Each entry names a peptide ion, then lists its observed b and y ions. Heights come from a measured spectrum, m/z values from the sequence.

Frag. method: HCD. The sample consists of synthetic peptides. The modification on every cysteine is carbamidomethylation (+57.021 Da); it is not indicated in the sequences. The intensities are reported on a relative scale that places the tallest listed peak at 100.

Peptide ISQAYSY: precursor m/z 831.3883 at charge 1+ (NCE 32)
<mz>182.08</mz><i>14.7</i> y1
<mz>201.12</mz><i>18.9</i> b2
<mz>269.11</mz><i>62.1</i> y2
<mz>329.18</mz><i>70.5</i> b3
<mz>400.22</mz><i>100.0</i> b4
<mz>432.18</mz><i>26.3</i> y3
<mz>563.28</mz><i>12.6</i> b5

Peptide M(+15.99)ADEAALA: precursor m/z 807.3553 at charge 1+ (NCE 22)
<mz>219.08</mz><i>4.0</i> b2
<mz>334.11</mz><i>6.0</i> b3
<mz>463.15</mz><i>14.0</i> b4
<mz>474.26</mz><i>2.0</i> y5
<mz>534.19</mz><i>32.0</i> b5
<mz>589.28</mz><i>2.0</i> y6
<mz>605.22</mz><i>77.0</i> b6
<mz>718.31</mz><i>100.0</i> b7

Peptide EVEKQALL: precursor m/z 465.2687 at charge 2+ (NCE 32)
<mz>132.10</mz><i>71.0</i> y1
<mz>229.12</mz><i>8.0</i> b2
<mz>245.19</mz><i>10.0</i> y2
<mz>343.18</mz><i>17.0</i> b6^2+
<mz>614.31</mz><i>9.0</i> b5
<mz>685.35</mz><i>100.0</i> b6
<mz>798.44</mz><i>14.0</i> b7

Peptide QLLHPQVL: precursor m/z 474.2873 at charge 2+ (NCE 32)
<mz>132.10</mz><i>100.0</i> y1
<mz>231.17</mz><i>30.6</i> y2
<mz>242.15</mz><i>16.1</i> b2
<mz>355.23</mz><i>9.7</i> b3
<mz>359.21</mz><i>3.2</i> b6^2+
<mz>359.23</mz><i>1.6</i> y3
<mz>456.28</mz><i>75.8</i> y4
<mz>492.29</mz><i>19.4</i> b4
<mz>589.35</mz><i>82.3</i> b5
<mz>593.34</mz><i>4.8</i> y5
<mz>706.42</mz><i>12.9</i> y6
<mz>717.40</mz><i>19.4</i> b6
<mz>816.47</mz><i>12.9</i> b7
<mz>819.51</mz><i>6.5</i> y7

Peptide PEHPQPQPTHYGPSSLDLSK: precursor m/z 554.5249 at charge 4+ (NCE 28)
<mz>147.11</mz><i>6.0</i> y1
<mz>234.14</mz><i>11.0</i> y2
<mz>295.14</mz><i>54.0</i> b5^2+
<mz>343.67</mz><i>8.0</i> b6^2+
<mz>347.23</mz><i>13.0</i> y3
<mz>364.16</mz><i>49.0</i> b3
<mz>383.85</mz><i>4.0</i> b10^3+
<mz>407.70</mz><i>20.0</i> b7^2+
<mz>423.73</mz><i>13.0</i> y8^2+
<mz>452.24</mz><i>2.0</i> y9^2+
<mz>457.21</mz><i>4.0</i> b12^3+
<mz>461.21</mz><i>3.0</i> b4
<mz>462.26</mz><i>13.0</i> y4
<mz>467.91</mz><i>3.0</i> y13^3+
<mz>533.77</mz><i>5.0</i> y10^2+
<mz>542.94</mz><i>45.0</i> y15^3+
<mz>575.28</mz><i>4.0</i> b10^2+
<mz>575.34</mz><i>4.0</i> y5
<mz>589.27</mz><i>61.0</i> b5
<mz>602.30</mz><i>18.0</i> y11^2+
<mz>617.98</mz><i>17.0</i> y17^3+
<mz>652.83</mz><i>5.0</i> y12^2+
<mz>662.37</mz><i>7.0</i> y6
<mz>685.32</mz><i>7.0</i> b12^2+
<mz>686.33</mz><i>5.0</i> b6
<mz>701.35</mz><i>100.0</i> y13^2+
<mz>706.68</mz><i>2.0</i> y19^3+
<mz>749.40</mz><i>7.0</i> y7
<mz>765.38</mz><i>2.0</i> y14^2+
<mz>777.36</mz><i>2.0</i> b14^2+
<mz>813.91</mz><i>68.0</i> y15^2+
<mz>820.88</mz><i>4.0</i> b15^2+
<mz>846.46</mz><i>17.0</i> y8
<mz>903.48</mz><i>27.0</i> y9
<mz>926.47</mz><i>2.0</i> y17^2+
<mz>934.93</mz><i>5.0</i> b17^2+
<mz>1066.54</mz><i>12.0</i> y10
<mz>1203.60</mz><i>2.0</i> y11
<mz>1401.70</mz><i>4.0</i> y13

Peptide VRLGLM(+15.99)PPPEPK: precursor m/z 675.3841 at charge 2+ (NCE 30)
<mz>147.11</mz><i>15.0</i> y1
<mz>244.17</mz><i>100.0</i> y2
<mz>256.18</mz><i>2.0</i> b2
<mz>343.70</mz><i>9.0</i> b6^2+
<mz>392.23</mz><i>7.0</i> b7^2+
<mz>440.76</mz><i>4.0</i> b8^2+
<mz>470.26</mz><i>4.0</i> y4
<mz>539.37</mz><i>6.0</i> b5
<mz>553.80</mz><i>2.0</i> b10^2+
<mz>567.31</mz><i>8.0</i> y5
<mz>602.33</mz><i>2.0</i> b11^2+
<mz>664.37</mz><i>27.0</i> y6
<mz>686.40</mz><i>42.0</i> b6
<mz>783.45</mz><i>4.0</i> b7
<mz>981.51</mz><i>1.0</i> y9
<mz>1094.59</mz><i>2.0</i> y10
<mz>1106.60</mz><i>72.0</i> b10

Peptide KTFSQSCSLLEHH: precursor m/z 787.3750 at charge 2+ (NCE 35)
<mz>156.08</mz><i>100.0</i> y1
<mz>230.15</mz><i>4.0</i> b2
<mz>293.14</mz><i>18.0</i> y2
<mz>422.18</mz><i>9.0</i> y3
<mz>535.26</mz><i>7.0</i> y4
<mz>679.34</mz><i>3.0</i> b6
<mz>735.38</mz><i>3.0</i> y6
<mz>982.44</mz><i>9.0</i> y8
<mz>1039.49</mz><i>3.0</i> b9
<mz>1110.50</mz><i>3.0</i> y9
<mz>1152.57</mz><i>4.0</i> b10
<mz>1197.53</mz><i>6.0</i> y10
<mz>1281.61</mz><i>5.0</i> b11
<mz>1344.60</mz><i>6.0</i> y11
<mz>1418.67</mz><i>5.0</i> b12

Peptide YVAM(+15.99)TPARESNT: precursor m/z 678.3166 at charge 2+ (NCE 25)
<mz>120.07</mz><i>3.0</i> y1
<mz>234.11</mz><i>11.0</i> y2
<mz>263.14</mz><i>66.0</i> b2
<mz>321.14</mz><i>3.0</i> y3
<mz>334.18</mz><i>24.0</i> b3
<mz>450.18</mz><i>3.0</i> y4
<mz>481.21</mz><i>23.0</i> b4
<mz>511.73</mz><i>5.0</i> y9^2+
<mz>547.25</mz><i>48.0</i> y10^2+
<mz>561.77</mz><i>5.0</i> b10^2+
<mz>582.26</mz><i>26.0</i> b5
<mz>596.78</mz><i>6.0</i> y11^2+
<mz>606.28</mz><i>8.0</i> y5
<mz>618.79</mz><i>28.0</i> b11^2+
<mz>677.32</mz><i>4.0</i> y6
<mz>774.37</mz><i>100.0</i> y7
<mz>875.42</mz><i>51.0</i> y8
<mz>906.45</mz><i>7.0</i> b8
<mz>1022.46</mz><i>28.0</i> y9
<mz>1035.49</mz><i>7.0</i> b9
<mz>1093.49</mz><i>88.0</i> y10
<mz>1122.52</mz><i>13.0</i> b10

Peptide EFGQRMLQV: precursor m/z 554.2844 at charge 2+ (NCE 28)
<mz>118.09</mz><i>34.5</i> y1
<mz>246.14</mz><i>26.4</i> y2
<mz>277.12</mz><i>12.6</i> b2
<mz>359.23</mz><i>3.4</i> y3
<mz>431.72</mz><i>5.7</i> b7^2+
<mz>490.27</mz><i>3.4</i> y4
<mz>495.74</mz><i>8.0</i> b8^2+
<mz>618.30</mz><i>11.5</i> b5
<mz>646.37</mz><i>16.1</i> y5
<mz>749.34</mz><i>12.6</i> b6
<mz>774.43</mz><i>8.0</i> y6
<mz>831.45</mz><i>100.0</i> y7
<mz>862.42</mz><i>70.1</i> b7
<mz>978.52</mz><i>5.7</i> y8
<mz>990.48</mz><i>26.4</i> b8

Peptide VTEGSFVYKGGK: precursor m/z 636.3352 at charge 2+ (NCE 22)
<mz>147.11</mz><i>1.0</i> y1
<mz>201.12</mz><i>43.0</i> b2
<mz>204.13</mz><i>4.0</i> y2
<mz>261.16</mz><i>20.0</i> y3
<mz>330.17</mz><i>7.0</i> b3
<mz>387.19</mz><i>8.0</i> b4
<mz>389.25</mz><i>10.0</i> y4
<mz>471.76</mz><i>9.0</i> y9^2+
<mz>474.22</mz><i>8.0</i> b5
<mz>536.28</mz><i>88.0</i> y10^2+
<mz>552.31</mz><i>28.0</i> y5
<mz>586.80</mz><i>100.0</i> y11^2+
<mz>621.29</mz><i>11.0</i> b6
<mz>651.38</mz><i>23.0</i> y6
<mz>798.45</mz><i>27.0</i> y7
<mz>883.42</mz><i>3.0</i> b8
<mz>885.48</mz><i>16.0</i> y8
<mz>942.50</mz><i>54.0</i> y9
<mz>1011.51</mz><i>2.0</i> b9
<mz>1071.55</mz><i>60.0</i> y10
<mz>1125.56</mz><i>5.0</i> b11
<mz>1172.59</mz><i>7.0</i> y11

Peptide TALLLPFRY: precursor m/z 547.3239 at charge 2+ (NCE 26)
<mz>173.09</mz><i>24.0</i> b2
<mz>182.08</mz><i>2.0</i> y1
<mz>286.18</mz><i>40.0</i> b3
<mz>348.20</mz><i>4.0</i> y5^2+
<mz>399.26</mz><i>29.0</i> b4
<mz>461.28</mz><i>5.0</i> y7^2+
<mz>485.25</mz><i>1.0</i> y3
<mz>512.34</mz><i>11.0</i> b5
<mz>582.30</mz><i>100.0</i> y4
<mz>695.39</mz><i>58.0</i> y5
<mz>808.47</mz><i>40.0</i> y6
<mz>921.56</mz><i>19.0</i> y7

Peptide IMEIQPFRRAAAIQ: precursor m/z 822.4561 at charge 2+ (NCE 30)
<mz>147.08</mz><i>52.0</i> y1
<mz>245.13</mz><i>57.0</i> b2
<mz>260.16</mz><i>25.0</i> y2
<mz>331.20</mz><i>3.0</i> y3
<mz>374.17</mz><i>80.0</i> b3
<mz>487.26</mz><i>21.0</i> b4
<mz>515.30</mz><i>17.0</i> y9^2+
<mz>579.33</mz><i>9.0</i> y10^2+
<mz>586.32</mz><i>24.0</i> b9^2+
<mz>615.32</mz><i>10.0</i> b5
<mz>621.84</mz><i>7.0</i> b10^2+
<mz>629.37</mz><i>12.0</i> y6
<mz>635.87</mz><i>100.0</i> y11^2+
<mz>657.36</mz><i>10.0</i> b11^2+
<mz>692.88</mz><i>36.0</i> b12^2+
<mz>700.39</mz><i>13.0</i> y12^2+
<mz>749.42</mz><i>85.0</i> b13^2+
<mz>1029.60</mz><i>8.0</i> y9

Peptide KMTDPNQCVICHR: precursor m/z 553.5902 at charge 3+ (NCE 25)
<mz>175.12</mz><i>6.6</i> y1
<mz>293.15</mz><i>9.2</i> y4^2+
<mz>312.18</mz><i>5.3</i> y2
<mz>344.16</mz><i>7.9</i> b6^2+
<mz>361.19</mz><i>3.9</i> b3
<mz>408.19</mz><i>15.8</i> b7^2+
<mz>422.70</mz><i>17.1</i> y6^2+
<mz>472.21</mz><i>38.2</i> y3
<mz>476.22</mz><i>43.4</i> b4
<mz>486.73</mz><i>5.3</i> y7^2+
<mz>488.20</mz><i>6.6</i> b8^2+
<mz>585.29</mz><i>56.6</i> y4
<mz>592.28</mz><i>100.0</i> y9^2+
<mz>649.79</mz><i>18.4</i> y10^2+
<mz>674.30</mz><i>3.9</i> b11^2+
<mz>684.36</mz><i>38.2</i> y5
<mz>687.31</mz><i>18.4</i> b6
<mz>700.31</mz><i>50.0</i> y11^2+
<mz>765.83</mz><i>80.3</i> y12^2+
<mz>815.37</mz><i>14.5</i> b7
<mz>844.39</mz><i>42.1</i> y6
<mz>1074.47</mz><i>6.6</i> b9